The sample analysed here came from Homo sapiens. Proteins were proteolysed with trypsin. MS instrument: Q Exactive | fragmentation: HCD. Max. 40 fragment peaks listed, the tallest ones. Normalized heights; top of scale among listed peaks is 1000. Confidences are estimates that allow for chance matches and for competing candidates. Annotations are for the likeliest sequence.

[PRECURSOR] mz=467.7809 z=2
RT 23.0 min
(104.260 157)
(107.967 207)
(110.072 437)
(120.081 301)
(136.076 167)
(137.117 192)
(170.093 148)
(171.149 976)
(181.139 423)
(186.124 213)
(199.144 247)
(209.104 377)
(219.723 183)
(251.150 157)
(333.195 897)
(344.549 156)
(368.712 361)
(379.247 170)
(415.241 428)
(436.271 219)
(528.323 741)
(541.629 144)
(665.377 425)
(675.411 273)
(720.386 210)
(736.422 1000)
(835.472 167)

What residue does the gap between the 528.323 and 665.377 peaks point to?
The gap amounts to 137.054; the matching residue is histidine (H) at residue mass 137.059.

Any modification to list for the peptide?
Yes. Modification(s): a heavy SILAC label on R8.

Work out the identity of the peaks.
110.072: imm H, 136.076: imm Y, 171.149: a2, 181.139: y1, 199.144: b2, 209.104: int. AH, 251.150: int. HL, 333.195: y5++, 368.712: y6++, 415.241: y3, 528.323: y4, 665.377: y5, 736.422: y6, 835.472: y7

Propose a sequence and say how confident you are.
VVAHLYAR[Label:13C(6)] (prob. 0.99)

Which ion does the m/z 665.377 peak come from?
m/z 665.377 is due to y5, that is, the last 5 residues (HLYAR), charge 1+.

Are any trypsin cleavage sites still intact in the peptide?
None were missed.

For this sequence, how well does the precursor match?
The calculated m/z comes out at 467.7819, for an error of -2.0 ppm.

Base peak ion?
At m/z 736.422: y6, corresponding to the last 6 residues (AHLYAR), charge 1+.